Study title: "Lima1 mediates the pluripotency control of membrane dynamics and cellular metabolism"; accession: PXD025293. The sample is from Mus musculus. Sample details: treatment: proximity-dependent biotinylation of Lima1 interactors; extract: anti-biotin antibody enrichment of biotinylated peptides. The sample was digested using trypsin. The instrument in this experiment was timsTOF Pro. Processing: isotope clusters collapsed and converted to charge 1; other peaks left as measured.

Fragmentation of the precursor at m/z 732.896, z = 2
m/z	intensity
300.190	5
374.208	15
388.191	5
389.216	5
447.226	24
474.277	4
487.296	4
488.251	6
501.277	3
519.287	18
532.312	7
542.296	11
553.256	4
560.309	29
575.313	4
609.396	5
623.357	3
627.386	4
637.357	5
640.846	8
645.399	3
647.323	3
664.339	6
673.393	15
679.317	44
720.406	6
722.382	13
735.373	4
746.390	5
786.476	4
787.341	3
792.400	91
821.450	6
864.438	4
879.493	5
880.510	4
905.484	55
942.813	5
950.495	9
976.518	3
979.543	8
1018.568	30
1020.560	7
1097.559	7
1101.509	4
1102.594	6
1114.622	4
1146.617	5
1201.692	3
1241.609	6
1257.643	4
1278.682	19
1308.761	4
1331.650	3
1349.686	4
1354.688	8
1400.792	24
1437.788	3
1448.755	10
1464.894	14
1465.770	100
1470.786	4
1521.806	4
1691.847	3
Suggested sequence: SVLM[+15.9949]LILC[+57.0215]SSAVR
Assignment confidence: secure
Competing matches: -
Elemental formula: C62H113N17O19S2 | Share of listed intensity explained: 52% | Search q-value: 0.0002 | From protein: Protein CMSS1 (Cmss1, Q9CZT6) | Protein positions: 152-164 | Precursor neutral mass: 1463.777 Da | Order not fixed by the main ion series: S1-V2, S9-R13
Annotated peaks:
300.19	b3
374.21	LM[+15.9949]L internal
388.19	y7-17^2
447.23	b4
487.30	LM[+15.9949]LI internal
501.28	y5-18
519.29	y5
532.31	a5
542.30	b5-18
560.31	b5
609.40	b6-64
645.40	a6
673.39	b6
679.32	y6
786.48	b7
792.40	y7
905.48	y8
1018.57	y9
1278.68	y11